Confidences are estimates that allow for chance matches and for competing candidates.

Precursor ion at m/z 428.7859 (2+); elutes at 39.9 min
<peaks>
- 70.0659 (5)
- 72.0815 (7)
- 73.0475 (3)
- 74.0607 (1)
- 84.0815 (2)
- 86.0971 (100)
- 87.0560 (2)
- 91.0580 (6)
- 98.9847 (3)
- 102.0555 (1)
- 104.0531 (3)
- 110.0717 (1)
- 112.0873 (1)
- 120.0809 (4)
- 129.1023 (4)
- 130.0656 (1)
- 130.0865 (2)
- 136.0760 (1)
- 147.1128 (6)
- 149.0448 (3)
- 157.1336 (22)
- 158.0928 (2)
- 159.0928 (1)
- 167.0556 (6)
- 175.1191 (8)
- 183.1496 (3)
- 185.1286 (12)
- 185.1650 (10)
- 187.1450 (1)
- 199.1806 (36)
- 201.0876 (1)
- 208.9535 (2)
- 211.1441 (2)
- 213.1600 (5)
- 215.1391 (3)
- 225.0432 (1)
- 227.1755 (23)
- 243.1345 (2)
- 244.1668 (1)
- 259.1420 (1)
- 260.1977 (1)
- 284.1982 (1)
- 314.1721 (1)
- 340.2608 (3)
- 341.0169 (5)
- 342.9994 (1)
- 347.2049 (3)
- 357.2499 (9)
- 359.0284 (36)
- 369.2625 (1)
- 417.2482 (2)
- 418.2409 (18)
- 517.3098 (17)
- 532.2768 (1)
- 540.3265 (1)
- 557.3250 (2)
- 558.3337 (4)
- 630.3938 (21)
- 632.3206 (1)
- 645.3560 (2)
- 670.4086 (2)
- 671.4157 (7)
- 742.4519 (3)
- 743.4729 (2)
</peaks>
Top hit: LLLVAATR
Reliability: 0.65
Competing matches: LLIVAATR - 0.35
Ions assigned (first sequence):
72.0815,V immonium
74.0607,T immonium
86.0971,L/I immonium
112.0873,R-NH3 immonium
158.0928,y1-NH3
175.1191,y1
185.1650,internal-LV-CO
199.1806,a2
213.1600,internal-LV
227.1755,b2
259.1420,y2-NH3
284.1982,internal-LVA
340.2608,b3
347.2049,y3
418.2409,y4
517.3098,y5
630.3938,y6
743.4729,y7

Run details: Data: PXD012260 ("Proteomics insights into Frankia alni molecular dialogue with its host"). Source organism: Frankia alni ACN14a. The peptides result from digestion with trypsin. The peptides were measured on Q Exactive.